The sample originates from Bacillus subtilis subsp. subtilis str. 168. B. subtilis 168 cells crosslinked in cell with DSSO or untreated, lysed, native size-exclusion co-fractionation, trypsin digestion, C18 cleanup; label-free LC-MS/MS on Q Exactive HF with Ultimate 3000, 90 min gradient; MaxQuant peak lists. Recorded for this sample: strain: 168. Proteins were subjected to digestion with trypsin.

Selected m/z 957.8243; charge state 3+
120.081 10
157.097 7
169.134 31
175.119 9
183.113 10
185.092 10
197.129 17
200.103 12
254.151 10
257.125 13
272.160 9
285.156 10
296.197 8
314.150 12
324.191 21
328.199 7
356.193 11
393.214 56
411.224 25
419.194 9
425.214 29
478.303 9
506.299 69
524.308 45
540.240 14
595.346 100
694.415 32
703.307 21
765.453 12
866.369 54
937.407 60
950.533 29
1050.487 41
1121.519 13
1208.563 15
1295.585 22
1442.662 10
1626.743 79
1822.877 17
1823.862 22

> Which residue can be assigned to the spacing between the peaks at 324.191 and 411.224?
The interval measures 87.033 and matches serine (S), residue mass 87.032.

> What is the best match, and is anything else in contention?
(-17.03)-QVISLAVAQGVPVPSFSSALAYYDSYR, 0.99

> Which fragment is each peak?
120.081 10 Imm-F
157.097 7 GV internal
169.134 31 VP-28 internal
175.119 9 y1
183.113 10 a2
185.092 10 PS internal
197.129 17 VP internal
200.103 12 AQ internal
254.151 10 GVP internal
257.125 13 AQG internal
272.160 9 SLA internal
285.156 10 QGV internal
296.197 8 a3
314.150 12 ?
324.191 21 b3
328.199 7 ?
356.193 11 VAQG internal
393.214 56 b4-18
411.224 25 b4
419.194 9 PSFS internal
425.214 29 y3
478.303 9 ?
506.299 69 b5-18
524.308 45 b5
540.240 14 y4
595.346 100 b6
694.415 32 b7
703.307 21 y5
765.453 12 b8
866.369 54 y6
937.407 60 y7
950.533 29 b10
1050.487 41 y8
1121.519 13 y9
1208.563 15 y10
1295.585 22 y11
1442.662 10 y12
1626.743 79 y14
1822.877 17 y16
1823.862 22 ?

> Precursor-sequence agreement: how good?
From the calculated m/z, 957.8236, an error of +0.7 ppm follows.

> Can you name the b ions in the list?
b3, b4, b5, b6, b7, b8 and b10.

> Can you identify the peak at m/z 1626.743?
The ion y14 accounts for m/z 1626.743: the last 14 residues (PSFSSALAYYDSYR), charge 1+.